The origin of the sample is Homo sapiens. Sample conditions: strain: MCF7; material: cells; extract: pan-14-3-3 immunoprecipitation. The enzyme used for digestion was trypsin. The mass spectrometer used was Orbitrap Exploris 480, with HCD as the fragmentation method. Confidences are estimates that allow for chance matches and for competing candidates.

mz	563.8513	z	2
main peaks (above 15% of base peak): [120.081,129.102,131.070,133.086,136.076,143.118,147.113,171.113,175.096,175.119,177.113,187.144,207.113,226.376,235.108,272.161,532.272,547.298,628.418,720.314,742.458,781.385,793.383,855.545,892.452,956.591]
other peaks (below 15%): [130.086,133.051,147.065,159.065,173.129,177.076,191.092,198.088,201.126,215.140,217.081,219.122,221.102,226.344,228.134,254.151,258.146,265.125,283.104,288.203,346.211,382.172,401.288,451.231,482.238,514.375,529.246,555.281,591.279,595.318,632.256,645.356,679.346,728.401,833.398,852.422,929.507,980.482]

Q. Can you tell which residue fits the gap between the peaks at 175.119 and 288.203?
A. The residue matching the gap of 113.084 is leucine or isoleucine (L/I), residue mass 113.084.

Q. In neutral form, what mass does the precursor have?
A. Take the m/z, subtract 1.00728, multiply what remains by 2, and you get 1125.688 Da.

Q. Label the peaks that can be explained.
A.
y1: 175.119
y2: 288.203
y3: 401.288
y4: 514.375
y5: 628.418
y6: 742.458
y7: 855.545
y8: 956.591
b2: 171.113
b3: 272.161
b3-H2O: 254.151
b6-H2O: 595.318
a2: 143.118

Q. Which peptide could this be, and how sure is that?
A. AVTLNNLLLR (firm)